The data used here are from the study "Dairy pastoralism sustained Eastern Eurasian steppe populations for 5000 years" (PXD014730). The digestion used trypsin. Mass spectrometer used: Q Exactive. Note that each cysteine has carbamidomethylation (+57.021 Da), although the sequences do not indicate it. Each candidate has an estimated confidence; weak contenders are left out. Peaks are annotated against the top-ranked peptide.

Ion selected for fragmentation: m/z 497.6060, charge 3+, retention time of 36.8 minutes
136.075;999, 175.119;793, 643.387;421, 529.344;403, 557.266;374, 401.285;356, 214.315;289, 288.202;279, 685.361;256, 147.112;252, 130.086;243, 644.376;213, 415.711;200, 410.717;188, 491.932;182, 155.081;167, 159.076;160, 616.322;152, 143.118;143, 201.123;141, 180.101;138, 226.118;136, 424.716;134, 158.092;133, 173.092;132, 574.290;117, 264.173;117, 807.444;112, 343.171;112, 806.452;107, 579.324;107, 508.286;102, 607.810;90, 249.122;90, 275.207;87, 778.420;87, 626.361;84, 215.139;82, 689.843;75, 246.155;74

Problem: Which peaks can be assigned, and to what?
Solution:
175.12  y_1 +R
288.20  y_2 +L
401.29  y_3 +L
529.34  y_4 +Q
643.39  y_5 +N
806.45  y_6 +Y
343.17  b_3 +GER
557.27  b_5 +VN(deam)
685.36  b_6 +K
424.72  b_7^2 +Y
158.09  y_1-NH3
626.36  y_5-NH3
415.71  b_7-H2O^2
159.08  a_2
491.93  prec-NH3^3
136.08  immonium Y

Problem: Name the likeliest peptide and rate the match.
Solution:
#1 GERVN(deam)KYNQLLR (near certain, 98%)

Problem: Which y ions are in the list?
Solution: y1, y2, y3, y4, y5 and y6.

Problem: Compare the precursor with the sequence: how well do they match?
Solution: Computed m/z 497.6073, giving -2.6 ppm error.

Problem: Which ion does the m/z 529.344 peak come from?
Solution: m/z 529.344 is labelled y_4, which refers to the last 4 residues (QLLR), charge 1+.